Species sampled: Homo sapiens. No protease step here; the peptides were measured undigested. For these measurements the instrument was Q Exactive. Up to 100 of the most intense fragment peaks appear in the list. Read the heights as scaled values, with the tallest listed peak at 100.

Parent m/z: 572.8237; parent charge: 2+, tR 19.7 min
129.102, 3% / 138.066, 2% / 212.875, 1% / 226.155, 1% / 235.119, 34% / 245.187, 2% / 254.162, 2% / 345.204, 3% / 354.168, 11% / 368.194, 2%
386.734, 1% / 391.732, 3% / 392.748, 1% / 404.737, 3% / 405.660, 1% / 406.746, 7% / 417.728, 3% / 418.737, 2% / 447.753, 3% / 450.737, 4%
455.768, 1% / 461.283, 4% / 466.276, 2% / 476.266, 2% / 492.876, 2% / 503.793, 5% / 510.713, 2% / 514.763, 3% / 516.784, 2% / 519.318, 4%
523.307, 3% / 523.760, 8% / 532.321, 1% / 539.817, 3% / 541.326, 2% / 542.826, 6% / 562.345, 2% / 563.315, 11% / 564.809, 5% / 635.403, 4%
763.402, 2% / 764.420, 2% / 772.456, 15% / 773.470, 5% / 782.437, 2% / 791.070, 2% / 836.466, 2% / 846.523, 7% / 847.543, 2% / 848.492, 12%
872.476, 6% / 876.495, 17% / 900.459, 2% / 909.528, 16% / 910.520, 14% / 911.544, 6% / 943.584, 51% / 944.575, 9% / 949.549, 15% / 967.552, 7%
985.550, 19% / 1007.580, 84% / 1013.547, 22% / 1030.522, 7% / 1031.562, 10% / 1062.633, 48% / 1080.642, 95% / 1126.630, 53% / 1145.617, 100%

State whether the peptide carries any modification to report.
Affirmative: oxidation on M6.

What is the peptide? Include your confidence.
HPKRPM[Oxidation]HIL [confident]

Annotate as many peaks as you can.
235.119 b2; 245.187 y2; 345.204 b3-18; 450.737 b7^2; 455.768 y7^2; 519.318 b4; 763.402 b6; 782.437 y6; 836.466 b7-64; 900.459 b7; 910.520 y7; 943.584 y8-64; 949.549 b8-64; 985.550 a8; 1007.580 y8; 1013.547 b8

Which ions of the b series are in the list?
b2, b4, b6, b7 and b8.

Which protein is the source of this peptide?
U3 small nucleolar RNA-associated protein 4 homolog (UTP4, Q969X6), residues 589 to 597.

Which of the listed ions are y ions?
y2, y6, y7 and y8.

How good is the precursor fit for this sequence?
With a calculated m/z of 572.8240, the error comes to -0.6 ppm.